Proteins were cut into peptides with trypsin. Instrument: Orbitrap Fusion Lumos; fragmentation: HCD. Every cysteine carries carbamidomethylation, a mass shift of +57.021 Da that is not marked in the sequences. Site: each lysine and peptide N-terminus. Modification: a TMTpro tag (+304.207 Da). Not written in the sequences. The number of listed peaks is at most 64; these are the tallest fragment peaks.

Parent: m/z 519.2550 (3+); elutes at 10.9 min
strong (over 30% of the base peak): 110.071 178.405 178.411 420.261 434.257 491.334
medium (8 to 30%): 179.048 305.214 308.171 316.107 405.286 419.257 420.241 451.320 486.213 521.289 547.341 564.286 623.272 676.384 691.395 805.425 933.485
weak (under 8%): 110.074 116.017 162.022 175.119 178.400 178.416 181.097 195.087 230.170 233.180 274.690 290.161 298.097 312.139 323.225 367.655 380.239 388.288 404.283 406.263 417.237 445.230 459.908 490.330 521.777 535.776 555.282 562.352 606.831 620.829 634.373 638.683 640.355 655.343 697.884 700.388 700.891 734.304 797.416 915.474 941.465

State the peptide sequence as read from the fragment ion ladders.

The precursor, m/z 519.2550 with charge state 3+, has neutral mass 1554.743 Da.

Start at 19.018 (water plus a proton) and follow the y series from the C-terminus:
y1 179.048: +160.030 = C(+57.02)
y2 316.107: +137.059 = H
y4 486.213: +170.106 = maybe A + V, or G + L/I; order not shown
y5 623.272: +137.059 = H
Taking the last y ion from MH+ leaves 932.48 = an open gap

Take a proton (1.007) as the start and read the b series from the N-terminus:
b1 434.257: +433.250 = E with the terminal +304.21
b2 547.341: +113.084 = L/I
b3 676.384: +129.043 = E
b4 805.425: +129.041 = E
b5 933.485: +128.060 = Q

Result: ELEEQH{170.106}HC, incomplete where a mass is shown. Any L could be I.

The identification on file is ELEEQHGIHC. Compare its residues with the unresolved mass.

170.106 Da is GI, whose residues add up to 170.106.
The whole peptide comes to 1554.742 Da, against 1554.743 measured.

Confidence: very high
Labelled peaks:
110.071  Imm-H
179.048  y_1
298.097  y_2-18
305.214  cleaved tag
308.171  HGI internal
312.139  y_5^2+
316.107  y_2
367.655  y_6-17^2+
406.263  a_1
434.257  b_1
445.230  HGIH internal
486.213  y_4
535.776  b_6^2+
547.341  b_2
555.282  b_7-18^2+
564.286  b_7^2+
620.829  b_8^2+
623.272  y_5
676.384  b_3
734.304  y_6-17
805.425  b_4
915.474  b_5-18
933.485  b_5